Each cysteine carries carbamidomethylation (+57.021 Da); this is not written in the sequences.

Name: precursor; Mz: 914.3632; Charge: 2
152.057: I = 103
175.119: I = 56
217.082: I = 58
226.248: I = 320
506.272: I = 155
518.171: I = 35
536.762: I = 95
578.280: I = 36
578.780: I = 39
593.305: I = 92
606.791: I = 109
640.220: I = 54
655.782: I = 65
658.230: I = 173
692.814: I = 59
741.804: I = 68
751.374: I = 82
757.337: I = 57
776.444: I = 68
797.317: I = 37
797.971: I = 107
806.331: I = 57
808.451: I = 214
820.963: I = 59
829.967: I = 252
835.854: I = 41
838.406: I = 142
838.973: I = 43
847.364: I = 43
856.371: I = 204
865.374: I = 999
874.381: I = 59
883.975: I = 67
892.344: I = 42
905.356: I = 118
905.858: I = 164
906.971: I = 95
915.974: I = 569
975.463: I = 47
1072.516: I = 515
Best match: SEEGDGT[+79.9663]PHSSASPFSR (prob. 99%)
Mods: phosphorylation on T7
Molecular formula: C71H107N22O33P
Share of listed intensity explained: 59%
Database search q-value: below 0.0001
Fragment annotation: 175.119 [y1], 217.082 [b2], 506.272 [y4], 518.171 [b5], 536.762 [y10²⁺], 578.280 [y11-H3PO4²⁺], 578.780 [y11-H3PO4²⁺ M+1], 593.305 [y5], 606.791 [y12-H3PO4²⁺], 655.782 [y12²⁺], 658.230 [b7-H3PO4], 692.814 [y14-H3PO4²⁺], 741.804 [y14²⁺], 751.374 [y7], 757.337 [y15-H3PO4²⁺], 797.317 [y15-H2O²⁺], 806.331 [y15²⁺], 838.406 [y8], 865.374 [parent-H3PO4²⁺], 892.344 [b9-H3PO4], 905.356 [parent-H2O²⁺], 905.858 [parent-NH3²⁺], 975.463 [y9], 1072.516 [y10]

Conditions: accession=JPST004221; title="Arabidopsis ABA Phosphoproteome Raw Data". Source species: Arabidopsis thaliana. The study tracks how the Arabidopsis phosphoproteome responds to abscisic acid over time in shoots and roots. Two-week-old wild-type Col-0 seedlings were treated with 50 µM ABA for 0, 15, 30 and 90 min, with three independent biological replicates per condition. The sample: strain: Col-0; genotype: wild type; material: root; treatment: abscisic acid (ABA); dose: 50 µM; time: 0 min; extract: phosphopeptide enrichment (HAMMOC). The digesting enzyme was trypsin. MS/MS on Q Exactive, fragmentation by HCD.